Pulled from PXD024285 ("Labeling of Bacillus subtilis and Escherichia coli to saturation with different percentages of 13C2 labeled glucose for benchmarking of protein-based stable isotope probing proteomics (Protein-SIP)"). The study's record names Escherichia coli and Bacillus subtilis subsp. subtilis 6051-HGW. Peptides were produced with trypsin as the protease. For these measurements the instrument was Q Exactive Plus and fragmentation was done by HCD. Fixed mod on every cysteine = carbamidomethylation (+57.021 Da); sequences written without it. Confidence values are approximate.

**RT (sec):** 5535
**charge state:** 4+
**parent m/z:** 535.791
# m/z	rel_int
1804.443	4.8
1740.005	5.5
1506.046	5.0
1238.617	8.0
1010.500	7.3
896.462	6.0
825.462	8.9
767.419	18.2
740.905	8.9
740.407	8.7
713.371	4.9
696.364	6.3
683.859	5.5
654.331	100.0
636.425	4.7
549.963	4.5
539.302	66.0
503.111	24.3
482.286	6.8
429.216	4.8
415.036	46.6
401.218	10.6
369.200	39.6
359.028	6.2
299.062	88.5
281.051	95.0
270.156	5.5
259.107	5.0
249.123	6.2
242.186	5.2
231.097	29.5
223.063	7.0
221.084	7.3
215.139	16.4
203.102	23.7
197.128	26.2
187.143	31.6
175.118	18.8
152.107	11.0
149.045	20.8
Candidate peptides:
  LTEFGIIKDLNEIDGIGHR - 99%
Formula: C95H154N26O30 | Calculated mass: 2139.1324 Da | Bond coverage: 13 of 18 | Protein match: Acetate kinase (ackA, P37877) | Precursor neutral mass: 2139.135 Da
Identified fragments: [(175.12, "y1"), (187.14, "a2"), (197.13, "b2-H2O"), (203.10, "int. TE-CO"), (215.14, "b2"), (231.10, "int. TE"), (242.19, "int. IK"), (270.16, "y5^2+"), (369.20, "y3"), (482.29, "y4"), (539.30, "y5"), (654.33, "y6"), (683.86, "y12^2+"), (740.41, "y13^2+"), (740.91, "y13^2+ isotope"), (767.42, "y7"), (825.46, "y15^2+"), (896.46, "y8"), (1010.50, "y9"), (1238.62, "y11")]